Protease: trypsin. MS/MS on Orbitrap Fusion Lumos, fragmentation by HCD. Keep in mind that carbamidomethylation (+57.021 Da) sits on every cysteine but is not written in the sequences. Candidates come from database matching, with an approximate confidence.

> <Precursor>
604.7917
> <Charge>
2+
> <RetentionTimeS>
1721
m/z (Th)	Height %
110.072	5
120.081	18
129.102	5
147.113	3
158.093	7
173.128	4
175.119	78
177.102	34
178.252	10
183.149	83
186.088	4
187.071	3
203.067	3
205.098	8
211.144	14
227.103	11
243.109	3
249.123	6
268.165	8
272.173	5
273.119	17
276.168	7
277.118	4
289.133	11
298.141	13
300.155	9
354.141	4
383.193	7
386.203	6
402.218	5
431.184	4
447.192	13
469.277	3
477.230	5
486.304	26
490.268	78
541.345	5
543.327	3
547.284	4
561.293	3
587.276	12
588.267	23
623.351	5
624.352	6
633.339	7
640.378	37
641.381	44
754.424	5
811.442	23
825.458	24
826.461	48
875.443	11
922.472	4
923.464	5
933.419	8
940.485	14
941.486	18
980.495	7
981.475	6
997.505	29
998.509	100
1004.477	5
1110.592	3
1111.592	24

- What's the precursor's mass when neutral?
  Evaluating 2 × (m/z − 1.00728) gives 1207.569 Da.

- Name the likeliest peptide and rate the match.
  GFEGGQM[Oxidation]PLTR (very strong)

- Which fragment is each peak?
  imm. F = 120.081, y1-NH3 = 158.093, y1 = 175.119, a2 = 177.102, b2 = 205.098, int(GGQ) = 243.109, y2 = 276.168, y4-NH3 = 469.277, y4 = 486.304, y5 = 633.339, y7-CH4SO = 754.424, y8-CH4SO = 811.442, y8 = 875.443, b9 = 933.419, y9-CH4SO = 940.485, y9 = 1004.477

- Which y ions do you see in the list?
  y1, y2, y4, y5, y8 and y9.

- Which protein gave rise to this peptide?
  Large ribosomal subunit protein uL15 (rplO, Q2RFR6), residues 49 to 59 (shared; other genes: 1).

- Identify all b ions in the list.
  b2 and b9.

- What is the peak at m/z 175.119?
  You are looking at y1 at m/z 175.119, which corresponds to the last residue (R), charge 1+.